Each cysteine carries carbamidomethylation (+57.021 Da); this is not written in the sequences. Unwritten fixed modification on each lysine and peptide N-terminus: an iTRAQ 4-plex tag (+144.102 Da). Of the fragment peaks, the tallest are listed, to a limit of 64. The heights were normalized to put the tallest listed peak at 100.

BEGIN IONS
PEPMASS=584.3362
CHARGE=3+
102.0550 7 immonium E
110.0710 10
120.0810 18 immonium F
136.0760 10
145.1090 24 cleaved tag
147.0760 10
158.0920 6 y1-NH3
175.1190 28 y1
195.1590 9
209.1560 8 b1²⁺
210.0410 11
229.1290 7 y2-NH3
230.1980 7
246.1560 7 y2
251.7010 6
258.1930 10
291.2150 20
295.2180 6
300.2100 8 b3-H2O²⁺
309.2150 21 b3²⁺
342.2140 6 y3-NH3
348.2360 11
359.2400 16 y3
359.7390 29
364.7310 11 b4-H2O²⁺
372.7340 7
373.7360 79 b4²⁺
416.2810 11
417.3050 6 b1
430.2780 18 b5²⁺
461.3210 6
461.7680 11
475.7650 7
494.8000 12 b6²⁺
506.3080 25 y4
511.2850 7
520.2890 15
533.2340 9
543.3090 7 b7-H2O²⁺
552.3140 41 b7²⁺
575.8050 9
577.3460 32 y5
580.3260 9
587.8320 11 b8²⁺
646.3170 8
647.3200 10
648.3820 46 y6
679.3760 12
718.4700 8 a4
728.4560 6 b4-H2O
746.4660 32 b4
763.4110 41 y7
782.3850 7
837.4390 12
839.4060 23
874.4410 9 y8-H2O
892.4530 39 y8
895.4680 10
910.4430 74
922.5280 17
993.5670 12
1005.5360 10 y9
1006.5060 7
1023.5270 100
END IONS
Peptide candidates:
1. KISEIEDAAFLAR (99%)
Theoretical neutral mass: 1749.9869 Da
Mass error: -0.1 ppm
Explained intensity: 53%
Bond coverage: 11 of 12
Source protein: Erlin-2 (Erlin2, Q8BFZ9)
Protein's organism: Mus musculus
Precursor neutral mass: 1749.987 Da

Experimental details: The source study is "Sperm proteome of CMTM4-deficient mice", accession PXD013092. The sample material stems from Mus musculus. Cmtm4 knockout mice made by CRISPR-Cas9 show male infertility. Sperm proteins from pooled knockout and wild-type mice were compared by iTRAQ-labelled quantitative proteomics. Sample conditions: material: sperm; itraq mix: Cmtm4 knockout and wild type. Digestion: trypsin. Source instrument: Q Exactive.